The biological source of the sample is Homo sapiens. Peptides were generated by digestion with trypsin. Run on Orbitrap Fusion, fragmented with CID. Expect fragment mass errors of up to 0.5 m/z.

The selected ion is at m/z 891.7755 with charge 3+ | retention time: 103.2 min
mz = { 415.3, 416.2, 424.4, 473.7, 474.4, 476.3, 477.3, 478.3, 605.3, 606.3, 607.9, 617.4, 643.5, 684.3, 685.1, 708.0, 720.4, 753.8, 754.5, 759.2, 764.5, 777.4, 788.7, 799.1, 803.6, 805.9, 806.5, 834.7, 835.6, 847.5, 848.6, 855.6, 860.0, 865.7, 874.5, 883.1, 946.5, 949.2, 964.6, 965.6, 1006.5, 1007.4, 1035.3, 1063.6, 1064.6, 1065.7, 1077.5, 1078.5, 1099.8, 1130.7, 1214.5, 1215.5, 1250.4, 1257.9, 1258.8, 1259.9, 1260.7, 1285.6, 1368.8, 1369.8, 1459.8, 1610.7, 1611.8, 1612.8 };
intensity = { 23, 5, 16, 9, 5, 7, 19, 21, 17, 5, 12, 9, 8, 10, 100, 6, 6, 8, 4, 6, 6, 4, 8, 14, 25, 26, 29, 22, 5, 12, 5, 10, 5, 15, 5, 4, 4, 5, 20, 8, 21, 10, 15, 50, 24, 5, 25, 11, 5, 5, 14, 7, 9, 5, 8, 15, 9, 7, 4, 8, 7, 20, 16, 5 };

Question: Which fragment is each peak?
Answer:
ion	m/z
y4	476.3
y5	605.3
y6	720.4
y7	777.4
y10	1006.5
y11	1077.5
y12	1214.5
y12^2+	607.9
y13	1285.6
y13^2+	643.5
y14^2+	708.0
y16	1610.7
y16^2+	805.9
y17^2+	855.6
b3	617.4
b4	764.5
b6	964.6
b7	1063.6
b9	1259.9
b11	1459.8
b12^2+	799.1
b13^2+	834.7
b16^2+	949.2
b18^2+	1035.3
b19^2+	1099.8
b22^2+	1250.4
b5-H2O	847.5
b14-H2O^2+	883.1
y5 13C	606.3
b6 13C	965.6
y10 13C	1007.4
b7 13C	1064.6
y11 13C	1078.5
y12 13C	1215.5
b9 13C	1260.7
y16 13C	1611.8

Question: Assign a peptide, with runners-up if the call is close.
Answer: [TMTpro]-PTNFTVVPVEAHADGGGDETAER
Probability correct: 99%

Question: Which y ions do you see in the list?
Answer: y4, y5, y6, y7, y10, y11, y12, y13, y14, y16 and y17.

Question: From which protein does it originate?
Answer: Solute carrier family 12 member 7 (SLC12A7, Q9Y666), residues 2 to 24.

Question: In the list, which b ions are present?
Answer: b3, b4, b6, b7, b9, b11, b12, b13, b16, b18, b19 and b22.